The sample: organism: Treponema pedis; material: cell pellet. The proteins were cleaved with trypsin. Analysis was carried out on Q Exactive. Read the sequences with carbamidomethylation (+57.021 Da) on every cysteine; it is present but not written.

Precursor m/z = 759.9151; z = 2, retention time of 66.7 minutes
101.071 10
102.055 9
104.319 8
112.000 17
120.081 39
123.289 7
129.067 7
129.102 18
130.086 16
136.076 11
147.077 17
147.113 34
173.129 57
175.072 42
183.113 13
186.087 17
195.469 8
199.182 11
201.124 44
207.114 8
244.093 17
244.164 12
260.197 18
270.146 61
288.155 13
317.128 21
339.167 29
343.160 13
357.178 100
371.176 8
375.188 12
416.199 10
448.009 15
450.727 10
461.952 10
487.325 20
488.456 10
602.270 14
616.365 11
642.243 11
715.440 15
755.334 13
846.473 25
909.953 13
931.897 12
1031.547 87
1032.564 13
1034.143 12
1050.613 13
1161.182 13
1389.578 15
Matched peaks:
mz,ion
147.113,y1
260.197,y2
487.325,y4
616.365,y5
715.440,y6
846.473,y7
1031.547,y9
175.072,b2
288.155,b3
375.188,b4
129.102,y1-H2O
130.086,y1-NH3
270.146,b3-H2O
357.178,b4-H2O
147.077,a2
173.129,internal-SI-CO
183.113,internal-SI-H2O
186.087,internal-GQ
201.124,internal-SI
244.093,internal-EN
317.128,internal-GQM
343.160,internal-VEN
416.199,internal-GQMV
101.071,imm Q
102.055,imm E
Rank 1: SSISIGQMVENIIK
Match confidence: secure, 99%
Modifications: none
Formula: C65H115N17O22S
Theoretical neutral mass: 1517.8123 Da
Error: +2.2 ppm
Backbone bonds with an ion: 10 of 13
Protein: Methyl-accepting chemotaxis protein (TPE_0925, S6A3B7)
Neutral mass: 1517.816 Da